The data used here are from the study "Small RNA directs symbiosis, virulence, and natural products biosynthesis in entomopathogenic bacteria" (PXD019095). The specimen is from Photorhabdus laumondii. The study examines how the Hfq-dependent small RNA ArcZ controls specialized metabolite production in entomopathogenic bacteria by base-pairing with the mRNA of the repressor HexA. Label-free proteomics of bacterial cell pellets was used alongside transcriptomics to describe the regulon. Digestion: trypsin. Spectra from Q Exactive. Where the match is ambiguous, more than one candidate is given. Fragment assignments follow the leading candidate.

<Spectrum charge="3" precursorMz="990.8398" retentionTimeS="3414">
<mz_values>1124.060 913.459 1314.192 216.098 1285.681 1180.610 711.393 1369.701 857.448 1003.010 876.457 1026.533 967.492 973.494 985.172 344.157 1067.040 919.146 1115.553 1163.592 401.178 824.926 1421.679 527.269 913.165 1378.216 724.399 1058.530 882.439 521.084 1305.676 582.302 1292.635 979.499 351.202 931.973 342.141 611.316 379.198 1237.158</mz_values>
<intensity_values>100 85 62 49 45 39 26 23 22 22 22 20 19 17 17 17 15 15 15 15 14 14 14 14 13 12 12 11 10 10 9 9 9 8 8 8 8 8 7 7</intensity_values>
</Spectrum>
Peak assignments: {"y5": 527.27, "y7": 711.39, "y9": 913.46, "y10": 1026.53, "y11": 1163.59, "y11(2+)": 582.30, "y12": 1292.64, "y13": 1421.68, "y15(2+)": 824.93, "y16(2+)": 882.44, "y17(2+)": 931.97, "y18(2+)": 967.49, "y19(2+)": 1003.01, "y20(2+)": 1067.04, "y21(2+)": 1124.06, "y22(2+)": 1180.61, "y23(2+)": 1237.16, "y24(2+)": 1285.68, "y25(2+)": 1314.19, "y25(3+)": 876.46, "y26(2+)": 1378.22, "y26(3+)": 919.15, "b2": 216.10, "b3": 344.16, "b4": 401.18, "b6": 611.32, "b7": 724.40, "y20-17(2+)": 1058.53, "y21-17(2+)": 1115.55, "y26-17(2+)": 1369.70, "precursor-17(3+)": 985.17}
Assignment: SQQGPLINQAAVDKVEEHISDAISHGAR (99%)
PTMs: none
Calculated monoisotopic mass: 2969.4955 Da
Share of listed intensity explained: 88%
Backbone bonds with an ion: 19 of 27
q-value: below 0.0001
Species: Photorhabdus laumondii